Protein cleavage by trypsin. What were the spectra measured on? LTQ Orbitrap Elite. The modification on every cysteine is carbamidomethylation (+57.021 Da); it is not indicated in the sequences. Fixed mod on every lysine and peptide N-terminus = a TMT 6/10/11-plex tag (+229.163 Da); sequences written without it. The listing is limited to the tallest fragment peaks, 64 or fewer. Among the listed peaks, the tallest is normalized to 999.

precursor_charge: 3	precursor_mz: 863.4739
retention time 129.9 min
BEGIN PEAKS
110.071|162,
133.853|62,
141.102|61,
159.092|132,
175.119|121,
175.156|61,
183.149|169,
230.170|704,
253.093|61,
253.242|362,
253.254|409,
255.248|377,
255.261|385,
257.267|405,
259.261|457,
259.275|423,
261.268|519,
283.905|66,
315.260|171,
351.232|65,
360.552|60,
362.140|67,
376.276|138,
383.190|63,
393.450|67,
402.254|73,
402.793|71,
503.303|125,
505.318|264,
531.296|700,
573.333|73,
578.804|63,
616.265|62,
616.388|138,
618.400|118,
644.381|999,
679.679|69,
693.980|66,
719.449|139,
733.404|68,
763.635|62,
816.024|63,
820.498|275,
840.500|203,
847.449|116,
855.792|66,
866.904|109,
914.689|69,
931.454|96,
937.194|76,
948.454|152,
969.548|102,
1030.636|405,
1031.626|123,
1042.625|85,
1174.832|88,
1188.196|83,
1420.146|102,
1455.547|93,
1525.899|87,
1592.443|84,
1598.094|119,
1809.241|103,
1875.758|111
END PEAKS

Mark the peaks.
y1 at 376.276 | y2 at 505.318 | y3 at 618.400 | y4 at 719.449 | y5 at 820.498 | y7 at 1030.636 | b2 at 402.254 | b3 at 531.296 | b4 at 644.381 | b6 at 840.500 | b7 at 969.548 | a3 at 503.303 | a4 at 616.388 | whole tag at 230.170

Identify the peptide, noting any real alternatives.
TAEIPVESGSQTEPITTLEK
ID confidence: confident
Not ruled out: n/a

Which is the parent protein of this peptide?
Dihydrolipoamide acetyltransferase component of pyruvate dehydrogenase complex (MGAL_10B026532, A0A8B6D484), residues 132 to 151 (not unique: other genes encoding it, 1).

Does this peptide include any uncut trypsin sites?
None present.

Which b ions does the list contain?
b2, b3, b4, b6 and b7.